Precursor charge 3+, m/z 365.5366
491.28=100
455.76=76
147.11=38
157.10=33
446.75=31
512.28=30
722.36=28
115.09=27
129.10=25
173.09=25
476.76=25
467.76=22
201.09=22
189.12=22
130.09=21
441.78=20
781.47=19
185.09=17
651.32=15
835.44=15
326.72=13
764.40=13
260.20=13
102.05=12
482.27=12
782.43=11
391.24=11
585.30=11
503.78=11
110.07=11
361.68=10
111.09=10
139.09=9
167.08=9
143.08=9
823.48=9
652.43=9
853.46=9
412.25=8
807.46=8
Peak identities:
- 102.05: imm(E)
- 110.07: imm(H)
- 129.10: y1-H2O
- 130.09: y1-NH3
- 147.11: y1
- 157.10: a2
- 167.08: b2-H2O
- 173.09: int(AE-CO)
- 185.09: b2
- 201.09: int(AE)
- 260.20: y2
- 326.72: y5^2
- 391.24: y6^2
- 446.75: y7-H2O^2
- 455.76: y7^2
- 482.27: y8-H2O^2
- 491.28: y8^2
- 652.43: y5
- 781.47: y6
Likeliest peptide: (ac)-AAEEVRHLK (0.99)
PTMs: acetylation on the N-terminus | Monoisotopic mass: 1093.5880 Da | Precursor mass error: -0.0 ppm | Intensity explained: 61% | Bonds covered: 6 of 8 | Source protein: Acyl-CoA-binding protein (DBI, P07108) | Organism: Homo sapiens

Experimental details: The sample under study is from Homo sapiens. Cleavage enzyme: trypsin. The technique used to fragment the peptides was HCD.